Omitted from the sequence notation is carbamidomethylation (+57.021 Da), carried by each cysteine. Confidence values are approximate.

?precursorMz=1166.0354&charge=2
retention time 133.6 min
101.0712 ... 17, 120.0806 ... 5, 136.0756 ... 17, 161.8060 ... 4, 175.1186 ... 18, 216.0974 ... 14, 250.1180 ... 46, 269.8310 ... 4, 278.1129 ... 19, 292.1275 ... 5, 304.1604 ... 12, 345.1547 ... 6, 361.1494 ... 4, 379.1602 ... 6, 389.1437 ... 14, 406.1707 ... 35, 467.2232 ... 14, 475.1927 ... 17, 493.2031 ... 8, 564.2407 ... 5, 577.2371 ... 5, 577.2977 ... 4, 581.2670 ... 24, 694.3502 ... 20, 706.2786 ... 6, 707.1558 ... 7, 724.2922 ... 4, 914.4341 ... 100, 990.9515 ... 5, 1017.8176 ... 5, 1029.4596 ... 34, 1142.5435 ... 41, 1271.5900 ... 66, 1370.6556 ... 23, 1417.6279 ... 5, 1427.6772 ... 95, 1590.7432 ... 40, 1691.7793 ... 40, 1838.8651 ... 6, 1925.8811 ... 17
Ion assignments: 175.1186: y1 +R | 304.1604: y2 +E | 467.2232: y3 +Y | 581.2670: y4 +N | 694.3502: y5 +I | 914.4341: y7 +GY | 1029.4596: y8 +D | 1142.5435: y9 +L | 1271.5900: y10 +E | 1370.6556: y11 +V | 1427.6772: y12 +G | 1590.7432: y13 +Y | 1691.7793: y14 +T | 1838.8651: y15 +F | 1925.8811: y16 +S | 278.1129: b2 +NY | 406.1707: b3 +Q | 493.2031: b4 +S | 1417.6279: b12 | 564.2407: y4-NH3 | 389.1437: b3-NH3 | 475.1927: b4-H2O | 724.2922: b6-NH3 | 250.1180: a2 | 216.0974: internal-QS | 292.1275: internal-YQ | 361.1494: internal-YQS-H2O | 379.1602: internal-YQS | 101.0712: immonium Q | 120.0806: immonium F | 136.0756: immonium Y
Proposed peptide: NYQSFTYGVELDGYINYER
Est. probability: 99%
Mods: none
Mass error: +3.0 ppm
Neutral mass: 2330.056 Da

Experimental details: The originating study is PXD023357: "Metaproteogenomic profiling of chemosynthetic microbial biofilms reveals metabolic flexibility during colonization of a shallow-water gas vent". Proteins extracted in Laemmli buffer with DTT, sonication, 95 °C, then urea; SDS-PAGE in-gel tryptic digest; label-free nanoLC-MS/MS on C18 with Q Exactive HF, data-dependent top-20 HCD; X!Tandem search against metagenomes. The sample: organism: microbial mat metagenome (Epsilon- and Gammaproteobacteria); material: filamentous microbial biofilm; setting: shallow-water marine gas vent, about 3 m depth; extract: total protein, Laemmli buffer and urea, in-gel trypsin digest; method: label-free nanoLC-MS/MS, C18, Q Exactive HF, data-dependent acquisition. Digested with trypsin.